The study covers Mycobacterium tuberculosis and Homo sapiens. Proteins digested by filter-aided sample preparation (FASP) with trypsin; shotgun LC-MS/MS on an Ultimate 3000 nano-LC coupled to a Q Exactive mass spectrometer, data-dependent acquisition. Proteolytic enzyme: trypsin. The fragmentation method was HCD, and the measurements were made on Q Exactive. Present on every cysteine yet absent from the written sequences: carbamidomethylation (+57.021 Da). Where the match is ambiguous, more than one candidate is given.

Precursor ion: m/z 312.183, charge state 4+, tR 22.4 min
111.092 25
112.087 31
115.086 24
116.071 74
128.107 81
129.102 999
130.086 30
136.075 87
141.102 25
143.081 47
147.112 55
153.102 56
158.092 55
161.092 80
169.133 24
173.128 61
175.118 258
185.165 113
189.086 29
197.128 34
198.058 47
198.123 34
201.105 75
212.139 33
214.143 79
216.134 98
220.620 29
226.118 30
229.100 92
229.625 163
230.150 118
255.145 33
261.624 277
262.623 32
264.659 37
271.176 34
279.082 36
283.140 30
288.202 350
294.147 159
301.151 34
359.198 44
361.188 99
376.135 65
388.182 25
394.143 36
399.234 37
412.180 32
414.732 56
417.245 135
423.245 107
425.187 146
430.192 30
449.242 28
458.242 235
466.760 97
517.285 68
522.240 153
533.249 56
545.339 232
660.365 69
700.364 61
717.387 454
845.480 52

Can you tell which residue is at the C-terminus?
R, arginine.

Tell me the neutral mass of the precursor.
1244.703 Da = 4 × (m/z − 1.00728).

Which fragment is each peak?
| m/z | ion |
|---|---|
| 175.118 | y1 +R |
| 288.202 | y2 +L |
| 417.245 | y3 +E |
| 545.339 | y4 +K |
| 660.365 | y5 +D |
| 717.387 | y6 +G |
| 359.198 | y6++ |
| 845.480 | y7 +K |
| 423.245 | y7++ |
| 466.760 | y8++ +S |
| 517.285 | y9++ +T |
| 158.092 | y1-NH3 |
| 271.176 | y2-NH3 |
| 399.234 | y3-H2O |
| 264.659 | y4-NH3++ |
| 700.364 | y6-NH3 |
| 414.732 | y7-NH3++ |
| 458.242 | y8-NH3++ |
| 185.165 | a2 |
| 301.151 | internal KGD |
| 388.182 | internal SKGD |
| 430.192 | internal GDKE |
| 112.087 | Imm-R-NH3 |

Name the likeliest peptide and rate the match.
* LVTSKGDKELR [0.99]

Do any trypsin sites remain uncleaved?
2: after K5 and K8.

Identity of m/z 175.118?
It is y1 at m/z 175.118: the last residue (R), charge 1+.